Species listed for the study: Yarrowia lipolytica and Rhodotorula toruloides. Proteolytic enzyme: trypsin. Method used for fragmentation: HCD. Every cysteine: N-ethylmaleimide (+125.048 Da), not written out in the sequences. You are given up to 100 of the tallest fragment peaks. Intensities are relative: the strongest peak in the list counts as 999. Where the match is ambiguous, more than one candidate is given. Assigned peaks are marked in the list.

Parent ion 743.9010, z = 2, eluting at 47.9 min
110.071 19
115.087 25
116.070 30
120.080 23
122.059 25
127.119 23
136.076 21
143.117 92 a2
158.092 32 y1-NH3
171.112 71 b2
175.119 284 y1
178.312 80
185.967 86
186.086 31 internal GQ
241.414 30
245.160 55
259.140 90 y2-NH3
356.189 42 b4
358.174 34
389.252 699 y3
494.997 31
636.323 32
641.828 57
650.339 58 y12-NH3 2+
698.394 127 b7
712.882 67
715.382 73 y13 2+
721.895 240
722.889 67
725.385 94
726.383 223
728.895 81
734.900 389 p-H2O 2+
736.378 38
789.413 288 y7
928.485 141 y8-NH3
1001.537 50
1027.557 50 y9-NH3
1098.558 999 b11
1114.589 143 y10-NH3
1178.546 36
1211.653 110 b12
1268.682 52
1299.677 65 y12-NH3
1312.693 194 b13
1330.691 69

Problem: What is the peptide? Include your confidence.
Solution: GIGQSVRPTSDLTR
Confidence: near certain

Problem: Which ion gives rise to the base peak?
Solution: That peak, m/z 1098.558, is b11: the first 11 residues (GIGQSVRPTSD), charge 1+.

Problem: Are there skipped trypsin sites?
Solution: No site was missed.

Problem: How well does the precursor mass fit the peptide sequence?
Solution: Calculated m/z: 743.9023; error: -1.7 ppm.

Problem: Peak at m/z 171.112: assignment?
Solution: The ion b2 accounts for m/z 171.112: the first 2 residues (GI), charge 1+.